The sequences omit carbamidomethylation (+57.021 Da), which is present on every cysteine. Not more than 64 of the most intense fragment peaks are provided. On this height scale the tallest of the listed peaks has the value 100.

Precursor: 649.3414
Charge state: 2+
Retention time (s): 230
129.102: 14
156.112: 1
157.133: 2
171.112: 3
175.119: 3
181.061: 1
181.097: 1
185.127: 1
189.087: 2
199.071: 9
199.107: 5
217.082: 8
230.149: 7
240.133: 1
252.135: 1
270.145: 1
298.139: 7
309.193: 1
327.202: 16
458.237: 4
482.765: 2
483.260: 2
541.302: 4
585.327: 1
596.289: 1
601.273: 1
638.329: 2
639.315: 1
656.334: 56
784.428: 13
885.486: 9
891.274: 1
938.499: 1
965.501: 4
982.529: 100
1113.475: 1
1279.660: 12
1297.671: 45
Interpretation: ESVPTKPTPGER
Match confidence: confident, 99%
Calculated mass: 1296.6674 Da
Precursor error: +0.7 ppm
Intensity explained: 88%
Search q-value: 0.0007
Peak labels: {"982.529": "y9", "656.334": "y6", "1297.671": "precursor", "327.202": "int. PTK", "784.428": "y7", "885.486": "y8", "199.071": "b2-H2O", "217.082": "b2", "298.139": "b3-H2O", "230.149": "int. TK", "199.107": "int. PT", "965.501": "y9-NH3", "541.302": "y10^2", "458.237": "y4", "175.119": "y1", "171.112": "int. PT-CO", "482.765": "y9-H2O^2", "638.329": "y6-H2O", "483.260": "y9-NH3^2", "189.087": "a2", "639.315": "y6-NH3", "309.193": "int. PTK-H2O", "181.097": "int. PT-H2O"}

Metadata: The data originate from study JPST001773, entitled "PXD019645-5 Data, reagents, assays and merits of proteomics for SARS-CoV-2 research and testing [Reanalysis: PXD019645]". Protein digestion was performed with trypsin. Tandem mass spectra were obtained on Orbitrap Fusion Lumos.